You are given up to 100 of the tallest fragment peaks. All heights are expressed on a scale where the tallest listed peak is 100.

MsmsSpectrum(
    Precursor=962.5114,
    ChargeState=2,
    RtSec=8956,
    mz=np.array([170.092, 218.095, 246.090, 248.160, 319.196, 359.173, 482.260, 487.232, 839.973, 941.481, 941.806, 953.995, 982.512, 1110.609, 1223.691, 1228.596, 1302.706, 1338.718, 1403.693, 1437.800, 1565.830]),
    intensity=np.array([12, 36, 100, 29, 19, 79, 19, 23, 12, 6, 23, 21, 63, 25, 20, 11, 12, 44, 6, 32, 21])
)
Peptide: NMIQVDLKGTTLQYATK
Probability: 99%
PTMs: none
Monoisotopic mass: 1923.0135 Da
Matched intensity: 89%
Backbone bonds with an ion: 10 of 16
Source protein: Small ribosomal subunit protein uS5 (rpsE, Q88QL8)
Position in protein: 71-87
Organism: Pseudomonas putida
Fragment annotation: 248.160 = y2 | 319.196 = y3 | 482.260 = y4 | 982.512 = y9 | 1110.609 = y10 | 1223.691 = y11 | 1338.718 = y12 | 1437.800 = y13 | 1565.830 = y14 | 839.973 = y15^2 | 246.090 = b2 | 359.173 = b3 | 487.232 = b4 | 218.095 = a2 | 953.995 = prec-NH3^2

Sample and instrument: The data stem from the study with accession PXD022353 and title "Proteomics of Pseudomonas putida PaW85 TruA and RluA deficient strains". The biological material was derived from Pseudomonas putida KT2440. Conditions of this sample: strain: PaW85 (KT2440 isogenic); material: whole cells; genotype: rluA deletion; medium: M9 glucose + casamino acids; time: mid-log phase. Proteins were cut into peptides with trypsin. The mass spectrometer used for acquisition was LTQ Orbitrap XL.